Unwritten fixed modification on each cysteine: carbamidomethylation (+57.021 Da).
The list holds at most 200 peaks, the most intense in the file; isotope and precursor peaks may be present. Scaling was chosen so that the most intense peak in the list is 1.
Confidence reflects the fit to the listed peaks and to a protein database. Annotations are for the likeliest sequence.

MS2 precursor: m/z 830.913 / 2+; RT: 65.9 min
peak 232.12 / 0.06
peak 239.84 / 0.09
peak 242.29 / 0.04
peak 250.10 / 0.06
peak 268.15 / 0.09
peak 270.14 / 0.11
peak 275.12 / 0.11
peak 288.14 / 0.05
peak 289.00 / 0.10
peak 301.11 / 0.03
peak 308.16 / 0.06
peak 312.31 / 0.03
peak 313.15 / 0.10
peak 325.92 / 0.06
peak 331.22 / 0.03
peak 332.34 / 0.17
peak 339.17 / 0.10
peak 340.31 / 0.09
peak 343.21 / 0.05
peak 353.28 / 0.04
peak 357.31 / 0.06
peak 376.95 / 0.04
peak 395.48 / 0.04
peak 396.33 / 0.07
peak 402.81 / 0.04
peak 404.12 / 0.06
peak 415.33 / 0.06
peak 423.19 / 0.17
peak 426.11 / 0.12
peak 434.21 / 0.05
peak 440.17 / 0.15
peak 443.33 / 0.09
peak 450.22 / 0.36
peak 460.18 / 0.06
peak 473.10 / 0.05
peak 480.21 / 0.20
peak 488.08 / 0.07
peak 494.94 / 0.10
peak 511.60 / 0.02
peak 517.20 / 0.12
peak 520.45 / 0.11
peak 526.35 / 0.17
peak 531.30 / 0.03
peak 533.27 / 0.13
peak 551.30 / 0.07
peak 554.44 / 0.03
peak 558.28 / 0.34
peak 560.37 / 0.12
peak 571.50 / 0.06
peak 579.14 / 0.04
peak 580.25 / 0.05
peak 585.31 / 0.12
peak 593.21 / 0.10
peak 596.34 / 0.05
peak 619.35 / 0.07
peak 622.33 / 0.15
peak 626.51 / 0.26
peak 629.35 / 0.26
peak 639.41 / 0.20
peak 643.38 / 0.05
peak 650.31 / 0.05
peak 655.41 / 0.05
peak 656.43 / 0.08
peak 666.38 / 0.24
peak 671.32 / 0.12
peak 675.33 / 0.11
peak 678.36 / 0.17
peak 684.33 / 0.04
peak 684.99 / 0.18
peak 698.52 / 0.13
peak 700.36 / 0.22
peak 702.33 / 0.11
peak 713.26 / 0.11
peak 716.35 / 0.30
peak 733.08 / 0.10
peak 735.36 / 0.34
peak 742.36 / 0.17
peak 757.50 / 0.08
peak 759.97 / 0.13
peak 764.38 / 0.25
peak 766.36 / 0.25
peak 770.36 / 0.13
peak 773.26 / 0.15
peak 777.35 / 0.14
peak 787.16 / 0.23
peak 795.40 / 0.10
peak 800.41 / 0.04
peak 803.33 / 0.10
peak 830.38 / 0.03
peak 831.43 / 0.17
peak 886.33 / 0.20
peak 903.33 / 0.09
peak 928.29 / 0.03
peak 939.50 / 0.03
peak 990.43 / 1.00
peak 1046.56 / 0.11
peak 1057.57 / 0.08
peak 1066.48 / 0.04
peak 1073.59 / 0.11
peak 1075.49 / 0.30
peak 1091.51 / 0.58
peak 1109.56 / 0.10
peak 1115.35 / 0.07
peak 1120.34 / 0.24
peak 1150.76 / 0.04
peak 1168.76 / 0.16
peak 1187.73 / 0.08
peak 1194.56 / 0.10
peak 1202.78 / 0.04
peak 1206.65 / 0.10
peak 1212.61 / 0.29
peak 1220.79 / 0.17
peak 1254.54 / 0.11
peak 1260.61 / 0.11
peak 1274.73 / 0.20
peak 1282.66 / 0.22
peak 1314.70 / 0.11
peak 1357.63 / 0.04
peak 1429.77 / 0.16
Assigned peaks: y4 at 450.22 | y8 at 903.33 | y9 at 990.43 | y10 at 1091.51 | b7 at 671.32 | b13 at 1282.66 | b10-H2O at 928.29 | b12-NH3 at 1194.56 | a4 at 301.11 | a7 at 643.38 | y13 or b14 at 1429.77
Suggested sequence: SSGPLQTSSTQHAFGR (confidence 99%)
PTMs: none | Monoisotopic mass: 1659.7965 Da | Matched intensity: 18% | Bond coverage: 5 of 15 | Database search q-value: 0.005

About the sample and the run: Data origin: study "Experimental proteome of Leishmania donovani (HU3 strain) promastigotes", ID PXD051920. Taxon: Leishmania donovani. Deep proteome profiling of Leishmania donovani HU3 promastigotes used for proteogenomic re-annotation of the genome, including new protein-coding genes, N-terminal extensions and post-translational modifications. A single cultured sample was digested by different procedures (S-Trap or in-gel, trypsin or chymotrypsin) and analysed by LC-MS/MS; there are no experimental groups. Experimental condition: strain: HU3; material: promastigote cells; time: mid-logarithmic growth phase; medium: RPMI with 10% fetal bovine serum and hemin. Enzymatic digestion was performed using trypsin. Acquired on LTQ Orbitrap Velos. The fragment scans are low resolution (about ±0.5 m/z).